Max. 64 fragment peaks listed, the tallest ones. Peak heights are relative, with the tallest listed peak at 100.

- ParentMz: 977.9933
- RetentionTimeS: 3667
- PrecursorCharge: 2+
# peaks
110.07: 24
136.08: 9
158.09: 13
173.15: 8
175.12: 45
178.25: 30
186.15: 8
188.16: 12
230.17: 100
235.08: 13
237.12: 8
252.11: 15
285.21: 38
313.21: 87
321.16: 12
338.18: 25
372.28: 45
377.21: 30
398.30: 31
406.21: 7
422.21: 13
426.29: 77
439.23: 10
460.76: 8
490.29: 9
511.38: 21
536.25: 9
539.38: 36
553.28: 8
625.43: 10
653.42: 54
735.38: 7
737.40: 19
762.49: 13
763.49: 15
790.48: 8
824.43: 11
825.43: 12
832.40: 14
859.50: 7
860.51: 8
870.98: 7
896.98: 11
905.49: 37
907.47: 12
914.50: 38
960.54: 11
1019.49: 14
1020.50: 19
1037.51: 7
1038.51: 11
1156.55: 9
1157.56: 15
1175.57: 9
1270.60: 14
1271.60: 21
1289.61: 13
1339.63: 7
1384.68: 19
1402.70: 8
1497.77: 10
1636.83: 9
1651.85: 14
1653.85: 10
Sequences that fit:
1. (tmt)-M(ox)IINHNM(diox)SAINTYR - 0.85
PTMs: a TMT 6/10/11-plex tag on the N-terminus, oxidation on M1 and dioxidation on M7
Precursor mass error: +6.0 ppm
Intensity explained: 41%
Backbone bonds with an ion: 8 of 13
Organism: Desulfitobacterium hafniense
Peak assignments:
230.17  intact tag
426.29  b2-CH4SO
653.42  b4-CH4SO
175.12  y1
539.38  b3-CH4SO
377.21  b1
338.18  y2
110.07  immonium H
737.40  y6
422.21  y3-NH3
158.09  y1-NH3
321.16  y2-NH3
824.43  y7
439.23  y3
536.25  y4-NH3
490.29  b2
136.08  immonium Y
790.48  b5-CH4SO
1402.70  b10
553.28  y4

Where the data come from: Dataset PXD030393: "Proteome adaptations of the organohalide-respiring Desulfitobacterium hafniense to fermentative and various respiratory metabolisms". The sample analysed here came from Desulfitobacterium hafniense DCB-2. Sample details: strain: DCB-2; material: cells; extract: OFF-Gel peptide fraction; fraction: 12. Cleavage enzyme: trypsin. Acquisition: HCD on Orbitrap Fusion Lumos.